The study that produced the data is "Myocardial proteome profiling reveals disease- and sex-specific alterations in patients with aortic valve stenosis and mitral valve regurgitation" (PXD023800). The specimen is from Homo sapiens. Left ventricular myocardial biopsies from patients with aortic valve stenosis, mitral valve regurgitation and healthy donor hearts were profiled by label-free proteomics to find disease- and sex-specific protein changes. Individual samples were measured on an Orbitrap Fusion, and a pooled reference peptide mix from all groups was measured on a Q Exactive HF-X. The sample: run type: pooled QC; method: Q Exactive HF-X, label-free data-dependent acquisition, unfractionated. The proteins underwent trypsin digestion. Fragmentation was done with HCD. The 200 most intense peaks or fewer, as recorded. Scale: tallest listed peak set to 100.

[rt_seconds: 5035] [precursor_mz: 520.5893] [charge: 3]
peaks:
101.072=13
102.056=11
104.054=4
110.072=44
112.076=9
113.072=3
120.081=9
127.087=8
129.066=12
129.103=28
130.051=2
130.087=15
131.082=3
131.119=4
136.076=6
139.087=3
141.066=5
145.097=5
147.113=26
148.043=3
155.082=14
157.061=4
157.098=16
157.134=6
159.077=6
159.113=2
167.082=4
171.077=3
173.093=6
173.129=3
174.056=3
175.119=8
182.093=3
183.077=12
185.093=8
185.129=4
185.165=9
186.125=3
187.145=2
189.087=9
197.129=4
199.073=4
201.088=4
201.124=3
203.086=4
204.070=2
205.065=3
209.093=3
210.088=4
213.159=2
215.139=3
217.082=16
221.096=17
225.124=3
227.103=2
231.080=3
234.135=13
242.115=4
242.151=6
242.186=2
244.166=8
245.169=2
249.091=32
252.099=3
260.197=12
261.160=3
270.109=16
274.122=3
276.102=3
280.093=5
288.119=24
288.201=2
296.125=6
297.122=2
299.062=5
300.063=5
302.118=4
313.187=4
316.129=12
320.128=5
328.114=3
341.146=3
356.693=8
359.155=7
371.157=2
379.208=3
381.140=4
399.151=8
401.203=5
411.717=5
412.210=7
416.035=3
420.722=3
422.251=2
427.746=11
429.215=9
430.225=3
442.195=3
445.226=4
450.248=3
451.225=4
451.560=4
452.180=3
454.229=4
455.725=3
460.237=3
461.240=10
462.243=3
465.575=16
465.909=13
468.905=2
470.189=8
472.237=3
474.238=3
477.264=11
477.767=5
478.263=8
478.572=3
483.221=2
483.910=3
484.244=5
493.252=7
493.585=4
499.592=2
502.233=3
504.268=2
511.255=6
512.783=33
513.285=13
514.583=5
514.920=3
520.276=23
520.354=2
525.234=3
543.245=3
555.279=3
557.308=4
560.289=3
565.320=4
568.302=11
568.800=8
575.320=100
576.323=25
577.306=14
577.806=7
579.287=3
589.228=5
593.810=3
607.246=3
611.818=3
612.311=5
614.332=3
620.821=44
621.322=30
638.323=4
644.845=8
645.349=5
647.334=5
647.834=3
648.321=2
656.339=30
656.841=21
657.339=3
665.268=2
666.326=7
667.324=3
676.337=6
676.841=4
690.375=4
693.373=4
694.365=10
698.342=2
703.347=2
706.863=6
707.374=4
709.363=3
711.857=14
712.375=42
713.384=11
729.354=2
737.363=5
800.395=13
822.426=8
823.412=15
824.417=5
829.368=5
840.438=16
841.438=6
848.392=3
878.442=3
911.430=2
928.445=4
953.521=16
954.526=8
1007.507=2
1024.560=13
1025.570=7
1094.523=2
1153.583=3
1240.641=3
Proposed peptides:
- M[+15.9949]TASEALQHPW[+31.9898]LK [0.90]
Chemical formula: C68H106N18O22S; Calculated monoisotopic mass: 1558.7450 Da; Explained intensity: 63%; Bond coverage: 11 of 12; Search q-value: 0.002; Protein match: Titin (TTN, Q8WZ42); Taxon: Homo sapiens; Measured neutral mass: 1558.746 Da
Fragment annotation: y1 at 147.11; y2 at 260.20; y4 at 575.32; y5 at 712.38; y5²⁺ at 356.69; y6 at 840.44; y6²⁺ at 420.72; y7 at 953.52; y7²⁺ at 477.26; y8 at 1024.56; y8²⁺ at 512.78; y9²⁺ at 577.31; y10 at 1240.64; y10²⁺ at 620.82; y11²⁺ at 656.34; y12²⁺ at 706.86; b2 at 249.09; b3 at 320.13; b6 at 607.25; y1-H2O at 129.10; y1-NH3 at 130.09; y2-H2O at 242.19; y3-NH3 at 461.24; y4-H2O at 557.31; y6-NH3 at 823.41; y6-NH3²⁺ at 412.21; y8-NH3²⁺ at 504.27; y9-H2O²⁺ at 568.30; y10-H2O²⁺ at 611.82; y10-NH3²⁺ at 612.31; y11-H2O²⁺ at 647.33; b2-CH4SO at 185.09; b2-H2O at 231.08; b3-H2O at 302.12; b6-CH4SO at 543.25; b6-H2O at 589.23; a2 at 221.10; parent-H2O³⁺ at 514.58; internal AS-CO at 131.08; internal AS-H2O at 141.07; internal TA-CO at 145.10; internal TA-H2O at 155.08; internal AL-CO at 157.13; internal AS at 159.08; internal TA at 173.09; internal EA-H2O at 183.08; internal AL at 185.13; internal SE-CO at 189.09; internal SE-H2O at 199.07; internal EA at 201.09; internal SE at 217.08; internal LQ at 242.15; internal ASE-H2O at 270.11; internal ASE at 288.12; internal ALQ at 313.19; internal PW[+31.9898] at 316.13; internal ASEA at 359.16; internal LQH at 379.21; internal SEAL at 401.20; internal PW[+31.9898]L at 429.22; internal ALQH at 450.25; immonium Q at 101.07; immonium E at 102.06; immonium M at 104.05; immonium H at 110.07; y3-NH3+i at 462.24; y7²⁺+i at 477.77; y8²⁺+i at 513.29; parent-H2O³⁺+i at 514.92; y9-H2O²⁺+i at 568.80; y4+i at 576.32; y9²⁺+i at 577.81; y10²⁺+i at 621.32; y11-H2O²⁺+i at 647.83; y11²⁺+i at 656.84; y11²⁺+2i at 657.34; y5+i at 713.38; y6-NH3+i at 824.42; y6+i at 841.44; y7+i at 954.53; y8+i at 1025.57